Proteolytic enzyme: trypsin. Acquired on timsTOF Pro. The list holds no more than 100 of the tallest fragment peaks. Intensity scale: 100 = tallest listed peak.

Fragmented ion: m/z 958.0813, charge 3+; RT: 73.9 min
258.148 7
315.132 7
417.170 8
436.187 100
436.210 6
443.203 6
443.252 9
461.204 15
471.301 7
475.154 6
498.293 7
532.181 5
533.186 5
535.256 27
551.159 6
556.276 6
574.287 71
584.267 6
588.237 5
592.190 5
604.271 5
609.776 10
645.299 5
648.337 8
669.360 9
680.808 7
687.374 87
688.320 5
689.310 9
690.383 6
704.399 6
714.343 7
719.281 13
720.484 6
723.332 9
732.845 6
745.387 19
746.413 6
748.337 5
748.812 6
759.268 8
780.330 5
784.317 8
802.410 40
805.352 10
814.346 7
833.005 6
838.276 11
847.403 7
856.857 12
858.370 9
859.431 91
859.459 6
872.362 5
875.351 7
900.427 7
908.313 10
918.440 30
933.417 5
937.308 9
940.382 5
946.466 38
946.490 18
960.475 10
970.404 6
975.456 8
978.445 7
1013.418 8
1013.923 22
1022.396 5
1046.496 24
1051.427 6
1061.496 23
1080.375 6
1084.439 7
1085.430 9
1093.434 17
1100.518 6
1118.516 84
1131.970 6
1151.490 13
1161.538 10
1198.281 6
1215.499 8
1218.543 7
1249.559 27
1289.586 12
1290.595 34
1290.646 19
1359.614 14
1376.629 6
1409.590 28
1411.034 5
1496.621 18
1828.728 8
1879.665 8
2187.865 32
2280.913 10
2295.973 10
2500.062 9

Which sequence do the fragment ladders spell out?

The precursor at m/z 958.0813, charge 3+, has a neutral mass of 2871.222 Da.

y series, read from the C-terminus, starting from water plus a proton (19.018):
y? 436.187: +417.169 = residues left unassigned
y? 535.256: +99.069 = V
y? 648.337: +113.081 = L/I
y? 745.387: +97.050 = P
y? 802.410: +57.023 = G
y? 859.431: +57.021 = G
y? 946.466: +87.035 = S
y? 1061.496: +115.030 = D
y? 1118.516: +57.020 = G
y? 1249.559: +131.043 = M
y? 1409.590: +160.031 = C(+57.02)
y? 1496.621: +87.031 = S
Step from the last y ion to MH+: 1375.61 = residues left unassigned

Take a proton (1.007) as the start and read the b series from the N-terminus:
b? 443.252: +442.245 = residues left unassigned
b? 574.287: +131.035 = M
b? 687.374: +113.087 = L/I
b? 847.403: +160.029 = C(+57.02)
b? 918.440: +71.037 = A
b? 975.456: +57.016 = G
b? 1046.496: +71.040 = A
b? 1161.538: +115.042 = D
b? 1218.543: +57.005 = G
b? 1289.586: +71.043 = A
b? 1376.629: +87.043 = S

Putting the steps together: <442.245>MLC(cam)AGADGASSC(cam)MGDSGGPLV<417.169>. This is not a full sequence. L = Leu or Ile.

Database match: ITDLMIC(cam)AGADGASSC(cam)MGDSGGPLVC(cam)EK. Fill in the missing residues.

ITDL weighs 442.243, for the gap of 442.245.
C(cam)EK weighs 417.168, for the gap of 417.169.
The whole peptide comes to 2871.222 Da, against 2871.222 measured.

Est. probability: 99%
Fragment annotation:
mz,ion
258.148,y2-18
315.132,int. AGAD
436.187,y3
443.252,b4
461.204,int. TDLM
535.256,y4
556.276,b5-18
574.287,b5
648.337,y5
669.360,b6-18
687.374,b6
745.387,y6
748.812,y14^2
802.410,y7
847.403,b7
859.431,y8
900.427,b8-18
918.440,b8
940.382,y19-18^2
946.466,y9
975.456,b9
1013.418,y21^2
1046.496,b10
1061.496,y10
1084.439,y22-18^2
1093.434,y22^2
1100.518,y11-18
1118.516,y11
1161.538,b11
1215.499,y24^2
1218.543,b12
1249.559,y12
1289.586,b13
1376.629,b14
1409.590,y13
1496.621,y14
2280.913,y23-18